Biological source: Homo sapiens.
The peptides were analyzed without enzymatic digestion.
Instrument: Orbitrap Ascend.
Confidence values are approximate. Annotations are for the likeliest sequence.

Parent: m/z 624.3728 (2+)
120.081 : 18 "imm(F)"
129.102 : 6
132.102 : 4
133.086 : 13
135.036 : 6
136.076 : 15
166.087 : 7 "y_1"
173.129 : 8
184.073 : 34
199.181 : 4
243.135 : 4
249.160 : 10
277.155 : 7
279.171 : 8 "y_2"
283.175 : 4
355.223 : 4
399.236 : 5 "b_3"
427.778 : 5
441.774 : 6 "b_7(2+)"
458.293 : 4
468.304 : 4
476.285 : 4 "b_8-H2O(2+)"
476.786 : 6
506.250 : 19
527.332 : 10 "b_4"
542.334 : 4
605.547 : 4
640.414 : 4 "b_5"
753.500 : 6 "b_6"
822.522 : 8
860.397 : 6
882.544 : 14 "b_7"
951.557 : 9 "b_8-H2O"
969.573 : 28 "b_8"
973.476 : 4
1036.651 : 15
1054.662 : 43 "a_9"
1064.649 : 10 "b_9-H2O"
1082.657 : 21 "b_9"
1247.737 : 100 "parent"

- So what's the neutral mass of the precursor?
  1246.731 Da, the result of (m/z minus 1.00728) times 2.

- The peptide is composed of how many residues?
  A total of 10 residues.

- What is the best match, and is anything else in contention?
  RELKLLESIF
Estimated confidence: 99%

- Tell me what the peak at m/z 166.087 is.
  m/z 166.087 is y_1: the last residue (F), charge 1+.